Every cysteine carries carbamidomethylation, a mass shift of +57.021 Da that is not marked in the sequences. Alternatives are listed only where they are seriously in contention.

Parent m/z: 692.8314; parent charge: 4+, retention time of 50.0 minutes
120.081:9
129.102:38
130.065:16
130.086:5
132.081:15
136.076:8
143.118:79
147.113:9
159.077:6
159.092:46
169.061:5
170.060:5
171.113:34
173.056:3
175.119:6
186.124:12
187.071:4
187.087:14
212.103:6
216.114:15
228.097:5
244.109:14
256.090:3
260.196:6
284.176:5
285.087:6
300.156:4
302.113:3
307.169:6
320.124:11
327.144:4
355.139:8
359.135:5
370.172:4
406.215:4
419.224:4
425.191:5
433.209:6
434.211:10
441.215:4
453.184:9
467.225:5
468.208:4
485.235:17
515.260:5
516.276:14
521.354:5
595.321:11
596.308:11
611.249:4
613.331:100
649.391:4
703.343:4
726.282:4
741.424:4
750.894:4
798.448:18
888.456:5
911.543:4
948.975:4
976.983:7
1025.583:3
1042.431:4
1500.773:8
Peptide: GLEGWDGTGGGGSHPNYTNIGKPPTGNK [0.90]
PTMs: none | Calculated mass: 2767.2950 Da | Precursor error: +0.5 ppm | Cleavages seen: 11 of 27 | From protein: Conserved domain protein (TDE_0572, Q73Q71) | Precursor neutral mass: 2767.296 Da
Peak assignments: 613.331 [y6] | 143.118 [a2] | 159.092 [immonium W] | 129.102 [y1-H2O] | 171.113 [b2] | 798.448 [y8] | 216.114 [GW-CO internal] | 516.276 [y5] | 244.109 [GW internal] | 186.124 [GK internal] | 596.308 [y6-NH3] | 595.321 [y6-H2O] | 147.113 [y1] | 136.076 [immonium Y] | 1500.773 [y14] | 976.983 [y20++] | 159.077 [GT internal] | 212.103 [PN internal] | 307.169 [y6++] | 130.086 [y1-NH3] | 359.135 [GWD internal] | 467.225 [PPTGN internal] | 169.061 [EG-H2O internal] | 370.172 [PTGN internal] | 419.224 [y4] | 703.343 [PNYTNI internal] | 741.424 [y7] | 750.894 [y14++] | 300.156 [b3] | 187.071 [EG internal] | 302.113 [WD internal] | 173.056 [DG internal] | 1025.583 [y10]

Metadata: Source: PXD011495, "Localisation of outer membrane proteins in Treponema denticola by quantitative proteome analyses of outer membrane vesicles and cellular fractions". Sample from Treponema denticola ATCC 35405. Experimental condition: strain: ATCC 35405. The peptides result from digestion with trypsin. Acquired on Q Exactive.